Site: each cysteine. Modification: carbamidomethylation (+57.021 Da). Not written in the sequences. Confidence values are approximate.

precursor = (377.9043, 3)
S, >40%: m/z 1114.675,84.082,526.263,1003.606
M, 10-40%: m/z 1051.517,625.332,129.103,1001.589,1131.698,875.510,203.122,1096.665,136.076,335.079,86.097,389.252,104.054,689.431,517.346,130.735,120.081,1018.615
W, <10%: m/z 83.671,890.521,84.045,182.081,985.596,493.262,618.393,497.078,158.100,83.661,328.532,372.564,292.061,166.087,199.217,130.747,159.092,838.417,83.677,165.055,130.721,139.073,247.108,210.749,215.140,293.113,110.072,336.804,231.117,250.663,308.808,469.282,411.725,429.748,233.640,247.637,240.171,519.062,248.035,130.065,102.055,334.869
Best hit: KKWATKTRL
P(correct): 0.99
Calculated monoisotopic mass: 1130.6924 Da | Matched intensity: 33% | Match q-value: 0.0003 | Precursor neutral mass: 1130.691 Da
Annotation: 84.082: imm. K-NH3; 1003.606: y8; 129.103: b2++; 1131.698: p; 875.510: y7; 86.097: imm. L/I; 389.252: y3; 689.431: y6; 517.346: y4; 985.596: y8-H2O; 618.393: y5; 159.092: imm. W; 250.663: y4-NH3++; 429.748: y7-NH3++; 240.171: b2-NH3

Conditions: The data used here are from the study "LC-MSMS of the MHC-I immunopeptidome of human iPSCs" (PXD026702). Species: Homo sapiens. The peptides were measured without protease digestion. Acquisition instrument: Q Exactive HF.